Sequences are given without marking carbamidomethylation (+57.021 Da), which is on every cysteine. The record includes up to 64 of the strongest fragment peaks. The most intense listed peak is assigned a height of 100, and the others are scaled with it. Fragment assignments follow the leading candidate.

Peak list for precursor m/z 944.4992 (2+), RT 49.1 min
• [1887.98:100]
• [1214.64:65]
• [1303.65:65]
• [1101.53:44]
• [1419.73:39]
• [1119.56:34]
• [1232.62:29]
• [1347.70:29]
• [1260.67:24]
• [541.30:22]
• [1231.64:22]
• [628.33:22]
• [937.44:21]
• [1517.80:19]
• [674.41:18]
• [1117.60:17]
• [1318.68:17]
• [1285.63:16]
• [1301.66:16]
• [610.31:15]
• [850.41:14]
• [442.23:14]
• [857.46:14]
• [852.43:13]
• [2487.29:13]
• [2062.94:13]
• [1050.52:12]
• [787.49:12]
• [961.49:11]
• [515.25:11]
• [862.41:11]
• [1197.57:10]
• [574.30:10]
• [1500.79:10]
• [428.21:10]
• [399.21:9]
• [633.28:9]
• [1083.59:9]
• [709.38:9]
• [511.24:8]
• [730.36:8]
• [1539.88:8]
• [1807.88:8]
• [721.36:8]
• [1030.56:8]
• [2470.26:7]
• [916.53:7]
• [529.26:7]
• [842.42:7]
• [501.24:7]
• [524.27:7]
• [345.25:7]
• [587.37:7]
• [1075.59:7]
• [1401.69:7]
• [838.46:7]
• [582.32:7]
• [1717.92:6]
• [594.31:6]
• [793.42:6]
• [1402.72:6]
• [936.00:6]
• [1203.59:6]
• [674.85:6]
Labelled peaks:
| m/z | ion |
|---|---|
| 428.21 | internal AQEV |
| 442.23 | b4 |
| 524.27 | b5-NH3 |
| 541.30 | b5 |
| 574.30 | y5 |
| 610.31 | b6-H2O |
| 628.33 | b6 |
| 721.36 | y6 |
| 838.46 | b8 |
| 850.41 | y7 |
| 852.43 | y15^2+ |
| 936.00 | precursor-NH3^2+ |
| 937.44 | y8 |
| 1050.52 | y9 |
| 1260.67 | y11 |
| 1347.70 | y12 |
| 1887.98 | precursor |
Best hit: IAQEVSPLLSEFGNDIR
Probability correct: 0.99
Monoisotopic mass: 1886.9738 Da

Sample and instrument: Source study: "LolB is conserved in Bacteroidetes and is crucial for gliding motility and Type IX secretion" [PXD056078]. Derived from Flavobacterium johnsoniae. Proteolysis: trypsin. Spectra were acquired on timsTOF Pro.